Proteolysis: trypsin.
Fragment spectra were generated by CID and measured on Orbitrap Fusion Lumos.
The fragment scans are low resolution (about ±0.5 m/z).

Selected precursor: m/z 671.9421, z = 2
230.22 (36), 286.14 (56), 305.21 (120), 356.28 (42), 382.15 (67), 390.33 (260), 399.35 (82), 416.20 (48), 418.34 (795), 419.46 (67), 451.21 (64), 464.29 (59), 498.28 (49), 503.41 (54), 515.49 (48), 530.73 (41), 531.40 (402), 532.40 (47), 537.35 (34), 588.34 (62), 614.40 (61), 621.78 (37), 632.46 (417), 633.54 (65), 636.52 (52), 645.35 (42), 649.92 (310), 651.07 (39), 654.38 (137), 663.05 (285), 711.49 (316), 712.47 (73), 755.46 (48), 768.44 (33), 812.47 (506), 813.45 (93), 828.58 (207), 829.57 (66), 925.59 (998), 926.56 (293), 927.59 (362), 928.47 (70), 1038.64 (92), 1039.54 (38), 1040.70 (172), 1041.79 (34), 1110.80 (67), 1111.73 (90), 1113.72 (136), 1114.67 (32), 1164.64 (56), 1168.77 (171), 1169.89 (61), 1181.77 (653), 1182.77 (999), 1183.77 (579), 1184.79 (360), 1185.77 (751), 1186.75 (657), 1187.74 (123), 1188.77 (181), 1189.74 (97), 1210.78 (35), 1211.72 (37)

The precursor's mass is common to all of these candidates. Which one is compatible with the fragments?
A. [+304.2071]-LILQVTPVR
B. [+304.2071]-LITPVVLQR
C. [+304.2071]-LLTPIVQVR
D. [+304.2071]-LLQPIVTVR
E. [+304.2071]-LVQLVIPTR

Choose B, [+304.2071]-LITPVVLQR. Matched b and y ions: 6 for A, 14 for B, 9 for C, 5 for D and 4 for E.

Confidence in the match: firm
Ion assignments: y2-NH3 286.14, y6++ 356.28, a1 390.33, y3-NH3 399.35, y3 416.20, b1 418.34, b1 iso1 419.46, y4-NH3 498.28, a2 503.41, y4 515.49, b2 531.40, b2 iso1 532.40, b3 632.46, b3 iso1 633.54, p-H2O++ 663.05, y6 711.49, y7 812.47, y7 iso1 813.45, b5 828.58, b5 iso1 829.57, y8 925.59, y8 iso1 926.56, b6 927.59, b6 iso1 928.47, b7 1040.70, b7 iso1 1041.79, b8 1168.77, b8 iso1 1169.89